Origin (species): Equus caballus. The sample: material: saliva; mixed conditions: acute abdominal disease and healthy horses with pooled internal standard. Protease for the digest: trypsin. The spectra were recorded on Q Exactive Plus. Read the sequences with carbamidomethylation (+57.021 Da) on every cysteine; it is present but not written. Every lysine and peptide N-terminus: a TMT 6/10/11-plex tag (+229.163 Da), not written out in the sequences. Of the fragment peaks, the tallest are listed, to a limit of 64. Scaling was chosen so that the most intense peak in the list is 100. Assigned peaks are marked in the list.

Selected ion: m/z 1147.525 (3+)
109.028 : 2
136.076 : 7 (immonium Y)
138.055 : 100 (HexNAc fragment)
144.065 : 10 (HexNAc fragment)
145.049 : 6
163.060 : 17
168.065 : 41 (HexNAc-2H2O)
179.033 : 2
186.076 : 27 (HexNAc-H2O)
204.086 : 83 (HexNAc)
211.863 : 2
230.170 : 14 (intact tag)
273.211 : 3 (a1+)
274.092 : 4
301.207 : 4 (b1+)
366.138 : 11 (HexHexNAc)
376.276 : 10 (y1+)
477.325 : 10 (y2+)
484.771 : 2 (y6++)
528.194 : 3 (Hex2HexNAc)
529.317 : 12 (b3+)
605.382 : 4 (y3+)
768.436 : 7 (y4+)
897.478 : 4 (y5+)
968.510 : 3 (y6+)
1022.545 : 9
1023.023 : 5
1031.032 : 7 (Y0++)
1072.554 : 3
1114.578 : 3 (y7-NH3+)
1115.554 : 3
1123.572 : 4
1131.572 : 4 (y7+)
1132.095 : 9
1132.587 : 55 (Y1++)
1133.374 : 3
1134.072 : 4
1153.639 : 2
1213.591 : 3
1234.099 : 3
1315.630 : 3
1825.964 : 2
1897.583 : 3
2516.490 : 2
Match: ALDN[Glycan:HexNAc2Hex6]SSLYAEYQTK selected as M+1
Conf.: probable, 90%
Mods: an N-glycan of composition HexNAc2Hex6 on N4
Monoisotopic mass: 3438.5589 Da
Bonds covered: 9 of 13
Neutral mass: 3439.553 Da (M+1 peak)
Order not shown by the fragments: L2-D3, N4-L7